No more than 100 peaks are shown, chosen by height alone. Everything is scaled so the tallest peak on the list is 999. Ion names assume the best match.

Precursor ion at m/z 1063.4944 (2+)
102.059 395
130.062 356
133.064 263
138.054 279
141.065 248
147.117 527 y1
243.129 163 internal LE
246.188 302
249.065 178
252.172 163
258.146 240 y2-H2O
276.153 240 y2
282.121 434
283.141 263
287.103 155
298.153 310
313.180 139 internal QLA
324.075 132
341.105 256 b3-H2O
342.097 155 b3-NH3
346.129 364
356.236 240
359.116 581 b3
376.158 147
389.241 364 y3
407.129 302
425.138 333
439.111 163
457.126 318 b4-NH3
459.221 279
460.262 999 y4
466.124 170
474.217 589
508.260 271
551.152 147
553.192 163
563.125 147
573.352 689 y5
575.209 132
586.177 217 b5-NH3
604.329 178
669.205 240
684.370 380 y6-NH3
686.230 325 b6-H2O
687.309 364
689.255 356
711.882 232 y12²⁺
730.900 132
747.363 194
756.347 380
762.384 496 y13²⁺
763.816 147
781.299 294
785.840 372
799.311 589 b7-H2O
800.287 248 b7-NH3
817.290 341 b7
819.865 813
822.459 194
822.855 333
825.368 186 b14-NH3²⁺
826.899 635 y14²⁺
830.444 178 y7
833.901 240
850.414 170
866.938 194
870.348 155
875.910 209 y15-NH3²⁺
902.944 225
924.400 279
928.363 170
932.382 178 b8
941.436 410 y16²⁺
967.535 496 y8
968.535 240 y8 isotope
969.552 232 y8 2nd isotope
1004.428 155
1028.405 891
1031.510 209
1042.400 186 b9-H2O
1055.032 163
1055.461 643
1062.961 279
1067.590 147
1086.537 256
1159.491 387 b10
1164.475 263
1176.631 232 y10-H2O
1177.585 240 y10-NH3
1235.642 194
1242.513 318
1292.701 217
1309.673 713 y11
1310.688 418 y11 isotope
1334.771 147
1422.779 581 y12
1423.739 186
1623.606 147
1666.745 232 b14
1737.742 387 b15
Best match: DENDETIDQVHEQLALEK - 99%
Formula: C88H140N24O37
Calculated mass: 2124.9811 Da
Share of listed intensity explained: 45%
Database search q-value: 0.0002
Species: Apis mellifera
Cleavage: one end was not made by the enzyme
Order not shown by the fragments: D1-E2, Q9-V10, E12-Q13

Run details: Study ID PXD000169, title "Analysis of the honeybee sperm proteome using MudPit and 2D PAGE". Sample origin: Apis mellifera. Sample details: material: sperm; time: adult male, 2-3 weeks after emergence; method: MudPIT, strong cation exchange then C18, Agilent QTOF. Protein digestion was performed with trypsin.